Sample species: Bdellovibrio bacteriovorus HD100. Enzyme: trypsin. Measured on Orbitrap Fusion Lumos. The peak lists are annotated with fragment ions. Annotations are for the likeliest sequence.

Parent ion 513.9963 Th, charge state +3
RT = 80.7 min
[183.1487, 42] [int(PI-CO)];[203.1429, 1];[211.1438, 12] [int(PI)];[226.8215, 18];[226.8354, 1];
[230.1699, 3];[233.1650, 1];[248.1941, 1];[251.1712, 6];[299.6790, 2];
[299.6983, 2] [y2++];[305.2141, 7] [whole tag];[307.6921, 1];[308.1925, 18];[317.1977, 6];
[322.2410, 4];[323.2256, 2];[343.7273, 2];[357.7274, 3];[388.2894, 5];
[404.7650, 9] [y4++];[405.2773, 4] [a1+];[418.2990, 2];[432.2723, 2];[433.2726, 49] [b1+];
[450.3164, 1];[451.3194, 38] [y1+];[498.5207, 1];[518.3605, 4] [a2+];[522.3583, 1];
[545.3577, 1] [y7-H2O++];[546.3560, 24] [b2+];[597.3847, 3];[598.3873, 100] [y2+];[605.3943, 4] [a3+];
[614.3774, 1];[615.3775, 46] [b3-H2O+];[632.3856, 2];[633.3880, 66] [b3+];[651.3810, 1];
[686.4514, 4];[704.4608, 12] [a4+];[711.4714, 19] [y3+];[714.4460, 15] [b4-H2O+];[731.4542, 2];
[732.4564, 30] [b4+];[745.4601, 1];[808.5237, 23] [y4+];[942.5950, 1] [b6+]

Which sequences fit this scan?
(+304.21)-QISVPIFK(+304.21)
Certainty: 99%

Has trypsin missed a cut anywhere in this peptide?
No site was missed.

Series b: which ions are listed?
b1, b2, b3, b4 and b6.